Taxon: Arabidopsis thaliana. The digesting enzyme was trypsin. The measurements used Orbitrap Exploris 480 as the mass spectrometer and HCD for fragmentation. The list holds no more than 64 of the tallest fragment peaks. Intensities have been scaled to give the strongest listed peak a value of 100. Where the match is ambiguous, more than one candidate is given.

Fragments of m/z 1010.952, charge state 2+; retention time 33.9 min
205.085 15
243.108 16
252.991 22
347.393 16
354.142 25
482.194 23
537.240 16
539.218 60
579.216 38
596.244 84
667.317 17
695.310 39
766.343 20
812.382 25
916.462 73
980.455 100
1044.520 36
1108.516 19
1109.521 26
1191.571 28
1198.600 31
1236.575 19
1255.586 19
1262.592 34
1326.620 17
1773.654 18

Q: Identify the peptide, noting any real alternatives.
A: (pyro)-QQNQGGVAM(ox)GAPAFQGGM(ox)TR
Chance of being right: 99%

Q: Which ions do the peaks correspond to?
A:
* 243.108 = internal-QN
* 354.142 = b3
* 482.194 = b4
* 537.240 = y5
* 539.218 = b5
* 579.216 = b6-NH3
* 596.244 = b6
* 667.317 = a7
* 695.310 = b7
* 766.343 = b8
* 812.382 = y7
* 916.462 = y9-CH4SO
* 980.455 = y9
* 1044.520 = y11-CH4SO
* 1108.516 = y11
* 1109.521 = y11 13C
* 1262.592 = y13-CH4SO

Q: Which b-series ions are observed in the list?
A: b3, b4, b5, b6, b7 and b8.

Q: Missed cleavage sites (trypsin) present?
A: None were missed.

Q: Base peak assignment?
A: At m/z 980.455 the ion is y9, which denotes the last 9 residues (PAFQGGMTR), charge 1+.